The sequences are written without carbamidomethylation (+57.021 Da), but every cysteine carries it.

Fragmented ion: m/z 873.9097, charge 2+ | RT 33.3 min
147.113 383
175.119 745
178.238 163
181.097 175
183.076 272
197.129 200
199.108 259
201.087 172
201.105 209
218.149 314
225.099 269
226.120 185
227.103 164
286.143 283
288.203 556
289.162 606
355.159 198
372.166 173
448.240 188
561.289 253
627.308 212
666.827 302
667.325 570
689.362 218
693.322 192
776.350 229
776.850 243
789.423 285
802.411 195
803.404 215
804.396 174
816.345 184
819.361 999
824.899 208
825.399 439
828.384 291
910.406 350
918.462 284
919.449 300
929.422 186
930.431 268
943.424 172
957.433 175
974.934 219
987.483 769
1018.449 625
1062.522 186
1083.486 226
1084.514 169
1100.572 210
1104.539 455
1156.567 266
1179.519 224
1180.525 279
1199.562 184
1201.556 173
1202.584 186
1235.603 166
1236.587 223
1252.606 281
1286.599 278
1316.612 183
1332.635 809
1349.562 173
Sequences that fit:
- DGIEPMWEDEKNKR, probability 0.99
Mods: none
Chemical formula: C74H115N21O26S
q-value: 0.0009
Observed mass: 1745.805 Da
Residues whose order the peaks leave open: D1-I3, D9-K13
Peaks accounted for: y(10)+ at 1332.635, y(1)+ at 175.119, y(8)+ at 1104.539, y(10)++ at 666.827, y(6)+ at 789.423, y(7)+ at 918.462, b(3)+ at 286.143, y(9)+ at 1235.603

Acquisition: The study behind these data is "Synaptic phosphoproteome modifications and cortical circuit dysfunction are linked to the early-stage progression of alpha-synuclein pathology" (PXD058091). Sample origin: Mus musculus. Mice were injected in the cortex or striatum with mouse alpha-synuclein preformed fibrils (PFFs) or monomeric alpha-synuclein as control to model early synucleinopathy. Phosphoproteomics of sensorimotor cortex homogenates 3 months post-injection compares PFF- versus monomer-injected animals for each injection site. Experimental condition: strain: C57; material: sensorimotor cortex homogenate; treatment: alpha-synuclein preformed fibrils; time: 3 months post-injection; extract: phosphopeptide enrichment (PolyMAC). Digestion was done with trypsin. Measured on Orbitrap Fusion Lumos (HCD).